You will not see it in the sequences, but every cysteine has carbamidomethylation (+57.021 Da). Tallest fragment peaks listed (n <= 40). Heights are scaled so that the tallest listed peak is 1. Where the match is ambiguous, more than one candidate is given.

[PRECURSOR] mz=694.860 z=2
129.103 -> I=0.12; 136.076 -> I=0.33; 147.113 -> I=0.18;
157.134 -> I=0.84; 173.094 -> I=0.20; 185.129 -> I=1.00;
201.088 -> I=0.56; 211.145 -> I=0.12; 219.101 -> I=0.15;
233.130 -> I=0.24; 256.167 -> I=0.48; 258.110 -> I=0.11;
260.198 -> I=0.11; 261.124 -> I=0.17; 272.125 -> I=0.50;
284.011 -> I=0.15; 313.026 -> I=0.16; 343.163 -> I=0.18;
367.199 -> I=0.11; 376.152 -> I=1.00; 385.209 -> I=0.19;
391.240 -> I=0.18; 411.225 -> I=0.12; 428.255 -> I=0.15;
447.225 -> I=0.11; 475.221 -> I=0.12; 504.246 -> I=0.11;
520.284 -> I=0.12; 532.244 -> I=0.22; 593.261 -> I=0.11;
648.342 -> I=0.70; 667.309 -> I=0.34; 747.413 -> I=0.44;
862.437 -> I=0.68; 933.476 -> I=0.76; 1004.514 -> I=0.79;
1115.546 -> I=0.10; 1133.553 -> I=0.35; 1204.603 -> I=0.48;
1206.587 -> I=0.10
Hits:
#1 ALAEAADVGAQ(deam)MIK: high
Modified residues: deamidation on Q11; Theoretical neutral mass: 1387.7017 Da; Share of listed intensity explained: 71%; Taxon: Homo sapiens
Fragment assignments: 147.113: y(1) | 260.198: y(2) | 391.240: y(3) | 520.284: y(4) | 648.342: y(6) | 747.413: y(7) | 862.437: y(8) | 933.476: y(9) | 1004.514: y(10) | 1133.553: y(11) | 1204.603: y(12) | 185.129: b(2) | 256.167: b(3) | 385.209: b(4) | 129.103: y(1)-H2O | 1115.546: y(11)-H2O | 367.199: b(4)-H2O | 157.134: a(2) | 173.094: internal AE-CO | 201.088: internal AE | 258.110: internal AAD | 272.125: internal AEA | 343.163: internal AEAA

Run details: The sample originates from Homo sapiens. The sample was digested using trypsin. Ion dissociation was performed by HCD.